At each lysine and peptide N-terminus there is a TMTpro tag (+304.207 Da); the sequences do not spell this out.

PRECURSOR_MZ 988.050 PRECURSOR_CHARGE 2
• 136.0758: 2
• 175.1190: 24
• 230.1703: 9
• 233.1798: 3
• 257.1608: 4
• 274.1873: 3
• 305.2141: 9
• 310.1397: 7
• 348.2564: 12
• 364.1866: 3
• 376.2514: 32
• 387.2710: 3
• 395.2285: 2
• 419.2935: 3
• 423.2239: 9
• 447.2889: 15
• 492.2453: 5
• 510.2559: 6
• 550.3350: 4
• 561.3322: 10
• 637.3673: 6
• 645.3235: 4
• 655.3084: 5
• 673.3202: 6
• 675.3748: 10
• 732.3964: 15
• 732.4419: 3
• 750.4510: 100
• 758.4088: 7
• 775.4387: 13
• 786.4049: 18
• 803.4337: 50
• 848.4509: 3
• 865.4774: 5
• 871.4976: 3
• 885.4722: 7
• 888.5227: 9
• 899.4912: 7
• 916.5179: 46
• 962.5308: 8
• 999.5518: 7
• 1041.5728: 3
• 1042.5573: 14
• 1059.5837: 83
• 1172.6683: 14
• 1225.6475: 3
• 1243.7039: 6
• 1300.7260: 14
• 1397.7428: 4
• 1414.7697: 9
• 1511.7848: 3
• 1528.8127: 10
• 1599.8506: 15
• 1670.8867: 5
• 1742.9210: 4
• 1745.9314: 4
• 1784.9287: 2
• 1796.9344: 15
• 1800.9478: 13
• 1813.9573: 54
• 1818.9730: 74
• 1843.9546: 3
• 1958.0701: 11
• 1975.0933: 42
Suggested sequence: AANNGALPPDLSYIVR
Confidence: 99%
Molecular formula: C82[13C]7H144N22[15N]2O26 | Matched intensity: 74% | Bonds covered: 15 of 15 | Measured neutral mass: 1974.085 Da | Residues the ladder does not order: none
Assignments:
- 136.0758: imm. Y
- 175.1190: y1
- 257.1608: y2-17
- 274.1873: y2
- 305.2141: intact tag
- 310.1397: internal-PPD
- 348.2564: a1
- 364.1866: internal-LSY
- 376.2514: b1
- 387.2710: y3
- 419.2935: a2
- 423.2239: internal-LPPD
- 447.2889: b2
- 510.2559: internal-PPDLS
- 550.3350: y4
- 561.3322: b3
- 637.3673: y5
- 673.3202: internal-PPDLSY
- 675.3748: b4
- 732.3964: b5
- 732.4419: y6-18
- 750.4510: y6
- 775.4387: a6
- 786.4049: b6-17
- 803.4337: b6
- 848.4509: y7-17
- 865.4774: y7
- 888.5227: a7
- 899.4912: b7-17
- 916.5179: b7
- 962.5308: y8
- 1041.5728: y9-18
- 1042.5573: y9-17
- 1059.5837: y9
- 1172.6683: y10
- 1225.6475: b10
- 1243.7039: y11
- 1300.7260: y12
- 1397.7428: y13-17
- 1414.7697: y13
- 1511.7848: y14-17
- 1528.8127: y14
- 1599.8506: y15
- 1975.0933: prec

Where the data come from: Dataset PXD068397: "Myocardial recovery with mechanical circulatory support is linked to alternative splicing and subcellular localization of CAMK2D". The sample is from Homo sapiens. Digest: trypsin. Measured on Q Exactive HF-X. The software merged each recognised isotope cluster into one peak at charge 1.